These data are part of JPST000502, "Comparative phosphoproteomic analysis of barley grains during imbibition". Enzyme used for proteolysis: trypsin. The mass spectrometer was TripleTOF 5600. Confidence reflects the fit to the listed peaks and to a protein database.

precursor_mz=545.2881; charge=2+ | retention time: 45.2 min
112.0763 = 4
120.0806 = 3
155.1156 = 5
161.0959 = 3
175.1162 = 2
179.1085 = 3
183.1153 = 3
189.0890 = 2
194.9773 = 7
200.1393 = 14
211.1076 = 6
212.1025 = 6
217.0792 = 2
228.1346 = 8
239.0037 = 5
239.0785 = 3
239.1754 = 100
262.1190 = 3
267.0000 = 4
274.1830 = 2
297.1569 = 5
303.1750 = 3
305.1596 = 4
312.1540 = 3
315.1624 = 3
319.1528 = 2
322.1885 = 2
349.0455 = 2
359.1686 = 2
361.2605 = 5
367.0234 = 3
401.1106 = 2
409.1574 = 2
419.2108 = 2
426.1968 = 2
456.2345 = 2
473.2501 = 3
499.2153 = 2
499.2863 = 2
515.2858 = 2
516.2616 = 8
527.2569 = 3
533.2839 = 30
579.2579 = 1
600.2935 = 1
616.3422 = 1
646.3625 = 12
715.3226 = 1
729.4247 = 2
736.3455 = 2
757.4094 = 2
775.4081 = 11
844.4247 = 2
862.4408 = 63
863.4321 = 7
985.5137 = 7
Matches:
1. NLSEIPNFR - 99%
Chemical formula: C48H76N14O15 | Calculated mass: 1088.5615 Da | Backbone bonds with an ion: 6 of 8 | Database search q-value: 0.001
Assignments: 862.4408 = y7+, 533.2839 = y4+, 200.1393 = a2+, 646.3625 = y5+, 775.4081 = y6+, 516.2616 = y4-NH3+, 228.1346 = b2+, 211.1076 = b2-NH3+, 212.1025 = PN internal, 297.1569 = b3-H2O+, 305.1596 = y2-NH3+, 120.0806 = imm. F, 262.1190 = NF internal, 315.1624 = b3+, 359.1686 = PNF internal, 419.2108 = y3-NH3+, 426.1968 = b4-H2O+, 175.1162 = y1+, 322.1885 = y2+, 844.4247 = y7-H2O+, 757.4094 = y6-H2O+